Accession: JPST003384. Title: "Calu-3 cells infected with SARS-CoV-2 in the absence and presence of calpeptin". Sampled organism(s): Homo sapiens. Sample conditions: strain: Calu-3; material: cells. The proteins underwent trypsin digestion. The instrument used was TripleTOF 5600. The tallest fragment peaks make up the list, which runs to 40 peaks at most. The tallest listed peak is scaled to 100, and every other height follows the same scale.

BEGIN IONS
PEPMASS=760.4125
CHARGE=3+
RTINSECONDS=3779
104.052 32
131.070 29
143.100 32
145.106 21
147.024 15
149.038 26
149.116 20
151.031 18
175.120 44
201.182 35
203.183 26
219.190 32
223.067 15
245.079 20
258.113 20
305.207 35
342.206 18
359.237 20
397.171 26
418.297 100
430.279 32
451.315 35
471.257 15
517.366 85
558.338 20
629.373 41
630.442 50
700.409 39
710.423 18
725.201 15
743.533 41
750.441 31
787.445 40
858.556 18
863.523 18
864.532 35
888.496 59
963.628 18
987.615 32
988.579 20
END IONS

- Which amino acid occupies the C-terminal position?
  Arginine [R].

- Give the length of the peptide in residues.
  19 amino acid residues.

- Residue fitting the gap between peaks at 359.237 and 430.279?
  Observed 71.042, residue mass 71.037, matched to alanine (A).

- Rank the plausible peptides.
  * (itraq8)-IVILDEADSMTSAAQAALR - confident

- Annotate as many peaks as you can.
  104.052  immonium M
175.120  y1
245.079  internal DE
342.206  internal ILD
359.237  y3
418.297  b1
430.279  y4
517.366  b2
558.338  y5
629.373  y6
630.442  b3
700.409  y7
743.533  b4
787.445  y8
858.556  b5
888.496  y9
987.615  b6

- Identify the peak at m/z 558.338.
  mz=558.338; ion=y5; description=the last 5 residues (QAALR), charge 1+